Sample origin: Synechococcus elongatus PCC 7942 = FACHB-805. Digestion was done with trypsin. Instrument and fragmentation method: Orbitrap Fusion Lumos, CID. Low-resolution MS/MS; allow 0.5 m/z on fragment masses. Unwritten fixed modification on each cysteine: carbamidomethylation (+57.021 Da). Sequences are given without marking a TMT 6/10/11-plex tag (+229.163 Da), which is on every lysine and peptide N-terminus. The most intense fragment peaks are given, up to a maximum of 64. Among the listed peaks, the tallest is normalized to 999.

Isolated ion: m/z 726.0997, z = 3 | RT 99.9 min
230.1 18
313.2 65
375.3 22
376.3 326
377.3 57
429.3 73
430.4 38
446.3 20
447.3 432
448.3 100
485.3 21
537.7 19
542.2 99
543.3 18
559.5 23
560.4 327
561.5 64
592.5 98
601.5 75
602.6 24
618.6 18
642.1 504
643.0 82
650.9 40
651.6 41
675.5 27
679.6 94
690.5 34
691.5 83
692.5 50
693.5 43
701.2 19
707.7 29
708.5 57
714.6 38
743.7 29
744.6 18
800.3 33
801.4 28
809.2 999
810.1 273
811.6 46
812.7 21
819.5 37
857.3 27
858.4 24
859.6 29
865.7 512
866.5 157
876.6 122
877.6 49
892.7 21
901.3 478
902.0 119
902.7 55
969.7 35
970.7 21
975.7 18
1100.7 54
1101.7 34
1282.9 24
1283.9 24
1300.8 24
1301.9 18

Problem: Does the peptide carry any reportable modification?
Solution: None.

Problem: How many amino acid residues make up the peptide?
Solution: Residue count: 16.

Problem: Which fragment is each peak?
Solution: {"376.3": "y_1 +K", "447.3": "y_2 +A", "560.4": "y_3 +L", "691.5": "y_4 +M", "819.5": "y_5 +Q", "876.6": "y_6 +G", "811.6": "b_5", "969.7": "b_7 +GT", "1100.7": "b_8 +M", "601.5": "b_9++ +T", "1300.8": "b_10 +V", "650.9": "b_10++", "679.6": "b_11++ +G", "743.7": "b_12++ +Q", "809.2": "b_13++ +M", "865.7": "b_14++ +L", "901.3": "b_15++ +A", "429.3": "y_2-H2O", "859.6": "y_6-NH3", "592.5": "b_9-H2O++", "642.1": "b_10-H2O++", "377.3": "y_1 isotope", "448.3": "y_2 isotope", "561.5": "y_3 isotope", "812.7": "b_5 isotope", "877.6": "y_6 isotope", "970.7": "b_7 isotope", "1101.7": "b_8 isotope", "1301.9": "b_10 isotope"}

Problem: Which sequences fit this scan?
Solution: ILELLGTMTVGQMLAK
Conf.: 0.99

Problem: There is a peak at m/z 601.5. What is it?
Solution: Peak at m/z 601.5, assigned b_9++: the first 9 residues (ILELLGTMT), charge 2+.